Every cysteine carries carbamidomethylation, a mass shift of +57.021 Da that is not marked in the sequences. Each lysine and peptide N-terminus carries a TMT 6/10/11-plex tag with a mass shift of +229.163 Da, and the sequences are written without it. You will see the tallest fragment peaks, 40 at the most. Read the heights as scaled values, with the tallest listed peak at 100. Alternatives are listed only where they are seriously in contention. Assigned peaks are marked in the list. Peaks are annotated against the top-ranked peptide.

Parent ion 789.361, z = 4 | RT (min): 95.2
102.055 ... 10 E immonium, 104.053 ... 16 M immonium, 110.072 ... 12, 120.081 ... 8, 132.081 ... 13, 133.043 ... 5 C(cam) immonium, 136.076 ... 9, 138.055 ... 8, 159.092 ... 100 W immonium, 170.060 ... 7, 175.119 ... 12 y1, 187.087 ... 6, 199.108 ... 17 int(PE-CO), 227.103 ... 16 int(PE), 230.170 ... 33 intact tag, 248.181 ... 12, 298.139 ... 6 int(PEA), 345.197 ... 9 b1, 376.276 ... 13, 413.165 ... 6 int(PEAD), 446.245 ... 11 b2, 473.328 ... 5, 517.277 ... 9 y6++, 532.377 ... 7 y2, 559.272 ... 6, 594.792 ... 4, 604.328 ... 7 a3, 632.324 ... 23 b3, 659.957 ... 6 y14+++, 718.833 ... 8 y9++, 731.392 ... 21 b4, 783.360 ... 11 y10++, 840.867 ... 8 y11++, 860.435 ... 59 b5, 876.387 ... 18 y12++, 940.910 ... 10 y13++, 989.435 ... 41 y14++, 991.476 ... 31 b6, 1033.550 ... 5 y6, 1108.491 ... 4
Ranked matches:
1. DTWVEMWPEADECQDEENEKR | confident
Modified residues: only the fixed ones
Elemental formula: C128[13C]8H202N32[15N]2O48S2
Calculated monoisotopic mass: 3153.4061 Da
Matched intensity: 82%
From protein: Complement C3 (C3, A0A8C0NYP3)
Protein's organism: Canis lupus
Precursor neutral mass: 3153.415 Da

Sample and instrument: The origin of the sample is Canis lupus familiaris. Experimental condition: material: blood plasma. The enzyme used for digestion was trypsin. Instrument: Q Exactive Plus.